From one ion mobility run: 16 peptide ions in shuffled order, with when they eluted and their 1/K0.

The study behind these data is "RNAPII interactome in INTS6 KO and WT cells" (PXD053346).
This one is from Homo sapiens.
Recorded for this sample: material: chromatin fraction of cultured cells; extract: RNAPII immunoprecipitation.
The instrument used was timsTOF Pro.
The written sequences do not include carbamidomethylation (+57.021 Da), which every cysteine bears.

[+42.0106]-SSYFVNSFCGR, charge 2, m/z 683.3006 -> 1/K0 0.964, RT 34.2 min
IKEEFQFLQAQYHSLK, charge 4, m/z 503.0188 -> 1/K0 0.821, RT 26.7 min
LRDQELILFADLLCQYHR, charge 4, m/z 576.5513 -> 1/K0 0.819, RT 42.1 min
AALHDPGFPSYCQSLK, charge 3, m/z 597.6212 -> 1/K0 0.822, RT 22.1 min
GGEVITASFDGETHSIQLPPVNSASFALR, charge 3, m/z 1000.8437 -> 1/K0 1.047, RT 37.5 min
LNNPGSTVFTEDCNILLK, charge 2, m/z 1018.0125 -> 1/K0 1.169, RT 33.2 min
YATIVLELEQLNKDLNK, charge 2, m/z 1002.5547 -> 1/K0 1.249, RT 41.7 min
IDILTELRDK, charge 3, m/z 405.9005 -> 1/K0 0.722, RT 28.6 min
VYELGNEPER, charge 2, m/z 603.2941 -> 1/K0 0.874, RT 15.6 min
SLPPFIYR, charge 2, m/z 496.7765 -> 1/K0 0.816, RT 29.5 min
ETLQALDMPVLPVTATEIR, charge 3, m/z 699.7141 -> 1/K0 0.971, RT 41.4 min
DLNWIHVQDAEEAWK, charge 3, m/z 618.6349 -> 1/K0 0.801, RT 33.1 min
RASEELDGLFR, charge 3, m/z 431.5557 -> 1/K0 0.739, RT 23.8 min
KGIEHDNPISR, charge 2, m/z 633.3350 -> 1/K0 0.892, RT 8.5 min
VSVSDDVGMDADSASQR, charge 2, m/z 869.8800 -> 1/K0 1.041, RT 17.6 min
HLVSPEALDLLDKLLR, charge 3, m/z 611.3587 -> 1/K0 0.932, RT 42.2 min